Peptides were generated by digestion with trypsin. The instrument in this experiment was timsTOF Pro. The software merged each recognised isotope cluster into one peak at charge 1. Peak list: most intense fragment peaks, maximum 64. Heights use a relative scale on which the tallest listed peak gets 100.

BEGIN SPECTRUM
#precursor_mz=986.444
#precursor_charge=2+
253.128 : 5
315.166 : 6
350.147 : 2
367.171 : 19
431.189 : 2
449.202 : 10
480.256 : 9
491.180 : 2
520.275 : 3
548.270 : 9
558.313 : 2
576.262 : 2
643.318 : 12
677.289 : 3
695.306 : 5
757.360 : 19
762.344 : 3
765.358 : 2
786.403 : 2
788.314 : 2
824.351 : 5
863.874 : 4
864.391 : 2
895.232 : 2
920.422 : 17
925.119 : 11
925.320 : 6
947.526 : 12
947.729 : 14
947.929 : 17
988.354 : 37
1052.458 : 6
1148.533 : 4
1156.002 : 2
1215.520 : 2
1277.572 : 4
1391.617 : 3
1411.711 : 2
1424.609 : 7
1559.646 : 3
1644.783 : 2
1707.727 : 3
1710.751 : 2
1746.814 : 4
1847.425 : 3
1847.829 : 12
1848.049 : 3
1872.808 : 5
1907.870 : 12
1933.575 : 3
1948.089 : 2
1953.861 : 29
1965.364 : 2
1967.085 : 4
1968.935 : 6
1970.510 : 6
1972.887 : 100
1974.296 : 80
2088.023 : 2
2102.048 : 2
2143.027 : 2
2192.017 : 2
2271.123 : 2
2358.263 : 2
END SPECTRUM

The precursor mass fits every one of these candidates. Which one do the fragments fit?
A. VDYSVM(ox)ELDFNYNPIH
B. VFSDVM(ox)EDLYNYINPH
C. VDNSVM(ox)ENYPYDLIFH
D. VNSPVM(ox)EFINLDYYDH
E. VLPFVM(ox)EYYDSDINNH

B
For the b and y ions, the match counts are 5 for A, 17 for B, 1 for C, 3 for D and 1 for E.

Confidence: 0.99
Matched peaks: 367.171 is y3; 757.360 is y6; 920.422 is y7; 643.318 is y5; 449.202 is b4; 480.256 is y4; 548.270 is b5; 1424.609 is y11; 1052.458 is b9; 253.128 is y2; 1872.808 is y15; 695.306 is b6; 824.351 is b7; 1148.533 is y9; 1277.572 is y10; 520.275 is a5; 677.289 is b6-H2O; 762.344 is y12^2; 1707.727 is y14-H2O; 431.189 is b4-H2O; 1215.520 is b10; 350.147 is y3-NH3; 491.180 is DVM(ox)E internal